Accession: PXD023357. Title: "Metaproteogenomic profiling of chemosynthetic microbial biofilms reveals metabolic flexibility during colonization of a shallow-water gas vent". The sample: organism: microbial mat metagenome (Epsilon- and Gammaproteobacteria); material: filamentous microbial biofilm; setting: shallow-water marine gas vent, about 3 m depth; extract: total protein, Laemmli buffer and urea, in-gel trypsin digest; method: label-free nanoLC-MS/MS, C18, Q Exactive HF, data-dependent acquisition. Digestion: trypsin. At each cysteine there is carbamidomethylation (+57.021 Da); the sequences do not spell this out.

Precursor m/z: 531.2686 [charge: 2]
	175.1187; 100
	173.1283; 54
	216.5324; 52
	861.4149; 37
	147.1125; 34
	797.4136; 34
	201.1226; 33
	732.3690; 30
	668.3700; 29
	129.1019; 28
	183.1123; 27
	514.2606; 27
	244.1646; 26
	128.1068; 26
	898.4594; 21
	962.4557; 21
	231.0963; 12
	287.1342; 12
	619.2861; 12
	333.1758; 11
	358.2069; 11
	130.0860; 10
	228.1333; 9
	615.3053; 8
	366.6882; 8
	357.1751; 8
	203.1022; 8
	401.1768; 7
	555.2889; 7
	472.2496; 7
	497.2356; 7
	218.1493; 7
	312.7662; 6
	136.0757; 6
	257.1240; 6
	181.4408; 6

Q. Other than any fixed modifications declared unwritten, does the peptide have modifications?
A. Yes - oxidation on M5.

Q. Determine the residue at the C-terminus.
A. The residue is lysine (K).

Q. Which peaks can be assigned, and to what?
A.
mz,ion
147.1125,y1
244.1646,y2
358.2069,y3
472.2496,y4
619.2861,y5
732.3690,y6
366.6882,y6++
861.4149,y7
962.4557,y8
201.1226,b2
129.1019,y1-H2O
130.0860,y1-NH3
555.2889,y5-CH4SO
668.3700,y6-CH4SO
797.4136,y7-CH4SO
898.4594,y8-CH4SO
183.1123,b2-H2O
173.1283,a2
203.1022,int TE-CO
231.0963,int TE

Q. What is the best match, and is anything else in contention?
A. VTELM(+15.99)NNPK
Certainty: 99%

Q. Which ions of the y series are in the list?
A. y1, y2, y3, y4, y5, y6, y7 and y8.

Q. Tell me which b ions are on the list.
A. b2.

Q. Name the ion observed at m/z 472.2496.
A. The signal at m/z 472.2496 is annotated y4: the last 4 residues (NNPK), charge 1+.

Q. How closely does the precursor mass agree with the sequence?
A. Calculated m/z: 531.2684; error: +0.3 ppm.